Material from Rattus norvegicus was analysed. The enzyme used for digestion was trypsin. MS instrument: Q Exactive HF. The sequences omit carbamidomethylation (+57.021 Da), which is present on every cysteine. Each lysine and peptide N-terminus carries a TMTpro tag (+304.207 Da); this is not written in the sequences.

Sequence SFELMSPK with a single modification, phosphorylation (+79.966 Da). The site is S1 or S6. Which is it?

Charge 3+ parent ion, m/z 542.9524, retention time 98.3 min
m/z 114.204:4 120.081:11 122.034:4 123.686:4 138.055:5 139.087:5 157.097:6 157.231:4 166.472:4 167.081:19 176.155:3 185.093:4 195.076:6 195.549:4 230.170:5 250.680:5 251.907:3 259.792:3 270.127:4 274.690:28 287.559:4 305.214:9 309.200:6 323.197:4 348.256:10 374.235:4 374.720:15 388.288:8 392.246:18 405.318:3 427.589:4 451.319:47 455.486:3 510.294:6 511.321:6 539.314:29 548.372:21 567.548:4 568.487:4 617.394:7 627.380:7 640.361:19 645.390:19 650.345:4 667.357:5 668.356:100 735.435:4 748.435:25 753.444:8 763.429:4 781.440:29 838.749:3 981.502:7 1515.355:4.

Evidence: b2 at 539.314, b3 at 668.356 and b4 at 781.440. Fits S6. Does not fit S1. S6 is the modified position, so the peptide reads SFELMS[Phospho]PK.

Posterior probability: 0.99
Explained peaks:
451.319 y1
548.372 y2
274.690 y2²⁺
392.246 b1
539.314 b2
668.356 b3
781.440 b4
617.394 y3-H3PO4
309.200 y3-H3PO4²⁺
748.435 y4-H3PO4
374.720 y4-H3PO4²⁺
650.345 b3-H2O
763.429 b4-H2O
981.502 b6-H3PO4
511.321 a2
640.361 a3
753.444 a4
510.294 parent-H3PO4³⁺
120.081 F immonium
305.214 whole tag